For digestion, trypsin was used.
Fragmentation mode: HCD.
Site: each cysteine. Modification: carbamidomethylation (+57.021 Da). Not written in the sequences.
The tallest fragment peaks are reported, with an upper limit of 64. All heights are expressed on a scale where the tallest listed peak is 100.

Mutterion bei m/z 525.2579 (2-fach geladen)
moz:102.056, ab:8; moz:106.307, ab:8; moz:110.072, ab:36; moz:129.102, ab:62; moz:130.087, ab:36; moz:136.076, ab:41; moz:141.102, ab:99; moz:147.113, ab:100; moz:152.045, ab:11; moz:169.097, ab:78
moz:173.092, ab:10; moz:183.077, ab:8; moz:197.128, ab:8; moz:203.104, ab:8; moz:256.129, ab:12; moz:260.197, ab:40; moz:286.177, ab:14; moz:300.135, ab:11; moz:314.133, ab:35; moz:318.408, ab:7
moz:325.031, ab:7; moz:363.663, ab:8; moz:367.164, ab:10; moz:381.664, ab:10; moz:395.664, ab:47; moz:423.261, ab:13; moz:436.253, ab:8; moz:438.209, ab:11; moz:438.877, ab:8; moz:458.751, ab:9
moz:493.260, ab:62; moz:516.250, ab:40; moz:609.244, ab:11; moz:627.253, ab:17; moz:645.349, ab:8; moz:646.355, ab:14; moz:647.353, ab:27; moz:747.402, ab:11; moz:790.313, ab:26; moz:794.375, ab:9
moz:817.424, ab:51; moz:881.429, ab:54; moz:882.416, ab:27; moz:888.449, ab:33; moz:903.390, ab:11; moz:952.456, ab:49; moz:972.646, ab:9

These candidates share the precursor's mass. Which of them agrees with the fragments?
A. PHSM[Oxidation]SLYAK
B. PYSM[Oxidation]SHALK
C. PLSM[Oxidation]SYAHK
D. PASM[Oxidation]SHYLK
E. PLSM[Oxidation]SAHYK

Candidate D.

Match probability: 99%
Peak identities: y1 +K = 147.113, y2 +L = 260.197, y3 +Y = 423.261, y5 +SH = 647.353, y8 +ASM[Oxidation] = 952.456, b2 +PA = 169.097, b3 +S = 256.129, b6 +M[Oxidation]SH = 627.253, b6^2+ = 314.133, b7 +Y = 790.313, b7^2+ = 395.664, y1-18 = 129.102, y1-17 = 130.087, y7-64 = 817.424, b6-18 = 609.244, a2 = 141.102, parent-64^2+ = 493.260, parent-18^2+ = 516.250, Imm-H = 110.072, Imm-Y = 136.076